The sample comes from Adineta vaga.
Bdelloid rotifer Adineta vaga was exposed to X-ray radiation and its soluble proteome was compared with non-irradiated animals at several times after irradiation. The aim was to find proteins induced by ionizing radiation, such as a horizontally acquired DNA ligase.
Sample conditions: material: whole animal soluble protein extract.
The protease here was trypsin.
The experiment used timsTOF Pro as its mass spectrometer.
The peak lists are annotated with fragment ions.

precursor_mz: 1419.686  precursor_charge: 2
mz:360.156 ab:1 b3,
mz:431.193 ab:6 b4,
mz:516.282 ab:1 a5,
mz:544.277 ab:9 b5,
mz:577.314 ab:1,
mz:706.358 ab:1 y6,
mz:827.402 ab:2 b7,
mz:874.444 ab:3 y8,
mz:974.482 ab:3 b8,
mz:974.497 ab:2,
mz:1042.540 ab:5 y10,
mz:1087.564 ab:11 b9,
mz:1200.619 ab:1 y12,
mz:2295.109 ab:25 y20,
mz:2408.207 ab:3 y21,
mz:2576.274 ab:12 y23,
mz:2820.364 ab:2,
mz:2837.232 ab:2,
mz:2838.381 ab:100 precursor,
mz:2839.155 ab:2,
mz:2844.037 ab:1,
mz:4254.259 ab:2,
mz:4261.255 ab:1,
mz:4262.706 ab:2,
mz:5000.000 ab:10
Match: DFPALPWFLPFC[Carbamidomethyl]FGTPAPADTMIAR
Assignment confidence: 0.90
Modified residues: carbamidomethylation on C12
Chemical formula: C136H192N30O33S2
Monoisotopic mass: 2837.3710 Da
Explained intensity: 88%
Backbone bonds with an ion: 11 of 24
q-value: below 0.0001
Source protein: Uncharacterized protein (XAT740_LOCUS4690, A0A813V258)
Residues: 296-320
Precursor neutral mass: 2837.357 Da
Order not fixed by the main ion series: D1-F2, P6-W7, P10-F13, G14-T15, P16-A17, P18-A19, D20-R25